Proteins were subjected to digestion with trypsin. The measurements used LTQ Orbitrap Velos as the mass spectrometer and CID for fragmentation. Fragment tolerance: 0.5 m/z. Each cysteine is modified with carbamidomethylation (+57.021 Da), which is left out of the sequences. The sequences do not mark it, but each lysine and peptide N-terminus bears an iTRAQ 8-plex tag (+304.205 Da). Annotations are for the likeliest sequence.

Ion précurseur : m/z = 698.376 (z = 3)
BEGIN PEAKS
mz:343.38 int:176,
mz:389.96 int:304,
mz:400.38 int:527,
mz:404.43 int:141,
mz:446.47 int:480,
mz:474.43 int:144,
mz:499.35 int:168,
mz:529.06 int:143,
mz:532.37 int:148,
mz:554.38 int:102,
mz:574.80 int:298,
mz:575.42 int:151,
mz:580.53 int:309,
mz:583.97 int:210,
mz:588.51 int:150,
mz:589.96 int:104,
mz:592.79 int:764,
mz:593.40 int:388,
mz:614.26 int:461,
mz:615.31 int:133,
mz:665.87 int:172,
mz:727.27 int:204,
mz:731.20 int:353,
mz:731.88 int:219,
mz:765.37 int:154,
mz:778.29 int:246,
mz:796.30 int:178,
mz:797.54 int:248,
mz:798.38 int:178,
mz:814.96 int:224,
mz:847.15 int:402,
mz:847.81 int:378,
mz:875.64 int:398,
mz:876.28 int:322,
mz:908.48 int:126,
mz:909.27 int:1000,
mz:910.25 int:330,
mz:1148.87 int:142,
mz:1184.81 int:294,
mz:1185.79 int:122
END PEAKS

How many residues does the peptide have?
Length: 17 residues.

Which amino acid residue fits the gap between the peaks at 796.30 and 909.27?
The peaks are 112.97 apart, matching leucine or isoleucine (L/I) with residue mass 113.08.

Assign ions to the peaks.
{"y3 +PAR": 343.38, "y4 +G": 400.38, "y5 +V": 499.35, "y6 +D": 614.26, "y7 +L": 727.27, "y12^2": 592.79, "b1 +V": 404.43, "b2 +Q": 532.37, "b4 +YT": 796.30, "b5 +L": 909.27, "b8^2 +PDG": 589.96, "b13^2": 847.15, "b14^2 +G": 875.64, "y12-H2O^2": 583.97, "b4-H2O": 778.29, "y6 iso1": 615.31, "b5 iso1": 910.25}

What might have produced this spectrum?
VQYTLPDGSTLDVGPAR (secure, 99%)